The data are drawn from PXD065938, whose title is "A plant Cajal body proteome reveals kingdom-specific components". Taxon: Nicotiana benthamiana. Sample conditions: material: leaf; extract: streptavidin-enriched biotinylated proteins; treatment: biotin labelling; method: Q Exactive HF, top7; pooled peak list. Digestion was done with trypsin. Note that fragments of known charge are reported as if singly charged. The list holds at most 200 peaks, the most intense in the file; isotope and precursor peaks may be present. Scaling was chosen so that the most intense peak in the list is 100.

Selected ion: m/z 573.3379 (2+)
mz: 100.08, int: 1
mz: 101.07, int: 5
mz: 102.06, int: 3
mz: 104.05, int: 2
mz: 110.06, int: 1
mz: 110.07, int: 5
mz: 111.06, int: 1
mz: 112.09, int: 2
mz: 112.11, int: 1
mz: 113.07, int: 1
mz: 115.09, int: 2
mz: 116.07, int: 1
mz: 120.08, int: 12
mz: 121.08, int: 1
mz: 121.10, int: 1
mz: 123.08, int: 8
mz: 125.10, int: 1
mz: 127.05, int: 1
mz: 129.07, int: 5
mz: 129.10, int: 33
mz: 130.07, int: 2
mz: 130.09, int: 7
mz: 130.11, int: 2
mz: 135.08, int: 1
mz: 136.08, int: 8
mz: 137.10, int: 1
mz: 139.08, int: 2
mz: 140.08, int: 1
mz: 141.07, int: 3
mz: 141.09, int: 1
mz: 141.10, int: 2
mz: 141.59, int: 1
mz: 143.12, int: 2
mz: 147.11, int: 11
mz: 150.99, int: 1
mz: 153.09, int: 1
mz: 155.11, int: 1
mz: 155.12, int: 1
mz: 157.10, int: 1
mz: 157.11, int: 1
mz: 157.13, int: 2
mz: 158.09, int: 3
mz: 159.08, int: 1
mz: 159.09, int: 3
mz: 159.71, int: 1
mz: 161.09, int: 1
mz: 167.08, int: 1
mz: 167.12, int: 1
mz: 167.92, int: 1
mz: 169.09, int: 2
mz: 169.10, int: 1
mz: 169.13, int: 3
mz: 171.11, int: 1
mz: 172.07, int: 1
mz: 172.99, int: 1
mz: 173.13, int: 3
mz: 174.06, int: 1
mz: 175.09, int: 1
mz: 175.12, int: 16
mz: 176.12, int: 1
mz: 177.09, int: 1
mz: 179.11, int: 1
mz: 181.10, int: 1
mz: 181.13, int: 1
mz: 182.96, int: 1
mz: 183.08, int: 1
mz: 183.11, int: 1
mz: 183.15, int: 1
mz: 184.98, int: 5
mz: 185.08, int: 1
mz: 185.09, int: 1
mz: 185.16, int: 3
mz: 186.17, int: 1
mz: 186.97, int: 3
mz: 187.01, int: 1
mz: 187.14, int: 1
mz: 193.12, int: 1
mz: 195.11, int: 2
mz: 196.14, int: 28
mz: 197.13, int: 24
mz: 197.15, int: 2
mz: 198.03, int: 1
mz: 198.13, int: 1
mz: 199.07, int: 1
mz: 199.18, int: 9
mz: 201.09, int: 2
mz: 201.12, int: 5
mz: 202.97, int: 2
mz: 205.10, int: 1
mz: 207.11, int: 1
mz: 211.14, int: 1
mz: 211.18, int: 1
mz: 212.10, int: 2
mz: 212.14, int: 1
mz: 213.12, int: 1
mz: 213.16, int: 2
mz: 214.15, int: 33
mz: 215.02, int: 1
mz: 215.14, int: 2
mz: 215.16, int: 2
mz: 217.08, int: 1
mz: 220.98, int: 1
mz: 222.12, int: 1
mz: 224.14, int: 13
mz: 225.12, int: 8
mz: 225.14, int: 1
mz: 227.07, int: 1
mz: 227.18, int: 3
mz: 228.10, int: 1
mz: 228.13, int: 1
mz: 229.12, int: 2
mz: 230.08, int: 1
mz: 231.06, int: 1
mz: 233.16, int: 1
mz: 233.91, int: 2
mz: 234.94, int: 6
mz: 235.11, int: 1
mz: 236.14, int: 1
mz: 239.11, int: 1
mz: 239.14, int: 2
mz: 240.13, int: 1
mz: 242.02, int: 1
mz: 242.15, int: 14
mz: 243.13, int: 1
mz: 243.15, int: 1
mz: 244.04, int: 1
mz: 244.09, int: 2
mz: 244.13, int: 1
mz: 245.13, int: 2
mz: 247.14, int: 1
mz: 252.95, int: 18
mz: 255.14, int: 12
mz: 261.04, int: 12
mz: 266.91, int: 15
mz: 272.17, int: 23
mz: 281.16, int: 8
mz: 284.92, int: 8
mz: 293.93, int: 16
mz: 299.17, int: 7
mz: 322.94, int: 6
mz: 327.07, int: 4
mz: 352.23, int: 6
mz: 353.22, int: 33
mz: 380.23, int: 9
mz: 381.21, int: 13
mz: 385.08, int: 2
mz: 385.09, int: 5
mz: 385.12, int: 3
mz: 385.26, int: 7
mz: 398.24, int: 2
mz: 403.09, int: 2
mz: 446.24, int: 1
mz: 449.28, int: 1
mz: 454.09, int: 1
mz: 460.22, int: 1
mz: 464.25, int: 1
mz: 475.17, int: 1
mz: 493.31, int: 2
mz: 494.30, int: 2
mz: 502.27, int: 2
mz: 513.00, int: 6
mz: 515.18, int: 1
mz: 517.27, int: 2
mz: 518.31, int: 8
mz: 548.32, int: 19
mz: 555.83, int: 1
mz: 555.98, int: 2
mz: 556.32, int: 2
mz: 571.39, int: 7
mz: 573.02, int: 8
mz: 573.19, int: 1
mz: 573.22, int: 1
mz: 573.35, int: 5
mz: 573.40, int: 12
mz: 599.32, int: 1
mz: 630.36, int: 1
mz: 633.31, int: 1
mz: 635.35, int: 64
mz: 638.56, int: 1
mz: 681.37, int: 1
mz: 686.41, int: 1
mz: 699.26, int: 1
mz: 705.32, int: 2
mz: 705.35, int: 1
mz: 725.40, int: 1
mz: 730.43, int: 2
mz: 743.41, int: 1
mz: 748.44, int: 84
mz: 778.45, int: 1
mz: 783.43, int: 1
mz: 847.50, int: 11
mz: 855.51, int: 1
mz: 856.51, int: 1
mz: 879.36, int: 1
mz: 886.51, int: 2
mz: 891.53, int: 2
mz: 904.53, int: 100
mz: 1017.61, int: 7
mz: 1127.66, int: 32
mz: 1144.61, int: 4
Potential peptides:
* QLGVLSYIPR (firm)
Mods: none
Molecular formula: C53H88N14O14
Calculated monoisotopic mass: 1144.6604 Da
Precursor error: +0.7 ppm
Peak labels:
904.53  y8
748.44  y6
635.35  y5
214.15  a2
129.10  internal-GV-CO
272.17  y2
548.32  y4
175.12  y1
242.15  b2
224.14  b2-H2O
381.21  b4-NH3
255.14  y2-NH3
847.50  y7
380.23  b4-H2O
136.08  imm. Y
225.12  b2-NH3
281.16  b3-H2O
385.26  y3
299.17  b3
1017.61  y9
201.12  internal-LS
101.07  a1
173.13  internal-LS-CO
158.09  y1-NH3
185.16  internal-VL-CO
494.30  b5-NH3
398.24  b4
493.31  b5-H2O
143.12  internal-LG-CO
215.16  a2 isotope
730.43  y6-H2O
112.09  imm. R-NH3
213.16  internal-VL
886.51  y8-H2O
130.11  internal-GV-CO isotope
157.10  internal-GV
211.14  internal-IP
183.11  internal-LS-H2O
243.15  b2 isotope
183.15  internal-IP-CO
743.41  b7-H2O
157.11  y1-H2O
176.12  y1 isotope
225.14  b2-H2O isotope
171.11  internal-LG
186.17  internal-VL-CO isotope